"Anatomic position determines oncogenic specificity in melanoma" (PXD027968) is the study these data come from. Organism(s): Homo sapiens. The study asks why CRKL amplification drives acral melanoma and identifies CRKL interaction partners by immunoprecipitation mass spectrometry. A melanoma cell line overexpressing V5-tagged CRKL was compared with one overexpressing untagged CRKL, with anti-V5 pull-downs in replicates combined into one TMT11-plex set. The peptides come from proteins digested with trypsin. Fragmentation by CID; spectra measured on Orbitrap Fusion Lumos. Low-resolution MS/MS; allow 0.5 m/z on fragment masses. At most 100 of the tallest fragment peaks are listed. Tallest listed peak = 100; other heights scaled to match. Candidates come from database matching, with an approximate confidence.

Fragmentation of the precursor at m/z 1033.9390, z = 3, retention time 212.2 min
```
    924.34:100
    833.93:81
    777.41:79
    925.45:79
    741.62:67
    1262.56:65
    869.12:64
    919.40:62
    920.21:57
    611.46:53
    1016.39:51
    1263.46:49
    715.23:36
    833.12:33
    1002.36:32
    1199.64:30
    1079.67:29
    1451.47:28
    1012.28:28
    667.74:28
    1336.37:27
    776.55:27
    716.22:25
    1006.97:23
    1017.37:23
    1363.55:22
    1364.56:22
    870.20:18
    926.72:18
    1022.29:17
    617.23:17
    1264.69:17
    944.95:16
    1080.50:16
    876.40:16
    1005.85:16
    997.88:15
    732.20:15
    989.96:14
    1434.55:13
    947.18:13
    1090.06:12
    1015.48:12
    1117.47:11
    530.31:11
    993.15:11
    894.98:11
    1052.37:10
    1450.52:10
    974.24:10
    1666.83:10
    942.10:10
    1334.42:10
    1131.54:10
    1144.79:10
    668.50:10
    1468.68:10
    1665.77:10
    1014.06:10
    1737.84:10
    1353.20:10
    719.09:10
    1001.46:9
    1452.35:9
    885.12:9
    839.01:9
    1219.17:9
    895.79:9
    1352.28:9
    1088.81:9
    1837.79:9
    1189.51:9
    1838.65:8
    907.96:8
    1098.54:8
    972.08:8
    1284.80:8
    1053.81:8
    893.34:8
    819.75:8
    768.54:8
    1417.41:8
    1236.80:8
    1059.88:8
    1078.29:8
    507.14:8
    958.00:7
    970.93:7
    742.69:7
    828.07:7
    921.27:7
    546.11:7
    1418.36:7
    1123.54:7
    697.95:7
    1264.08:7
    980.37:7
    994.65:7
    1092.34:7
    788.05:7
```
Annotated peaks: y4 at 530.31; y8 at 924.34; y9 +Q at 1052.37; y11 +PL at 1262.56; y12 +T at 1363.55; y13 +A at 1434.55; y21++ at 1144.79; b5 at 715.23; b10++ at 611.46; b13++ +LFA at 777.41; b14 +I at 1665.77; b14++ at 833.93; b15++ +A at 869.12; b16 +T at 1837.79; b16++ at 919.40; b19++ +PLQ at 1088.81; b18-H2O++ at 1015.48; b19-H2O++ at 1079.67; y11 13C at 1263.46; y12 13C at 1364.56; b14 13C at 1666.83; b16 13C at 1838.65
Best match: (+229.16)-DGSILPPQLALFAIATPLQPPSILEIR, 90%
Matched intensity: 39% | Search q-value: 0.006 | Protein: Aryl hydrocarbon receptor (AHR, P35869) | Location: 255-281 | Species: Homo sapiens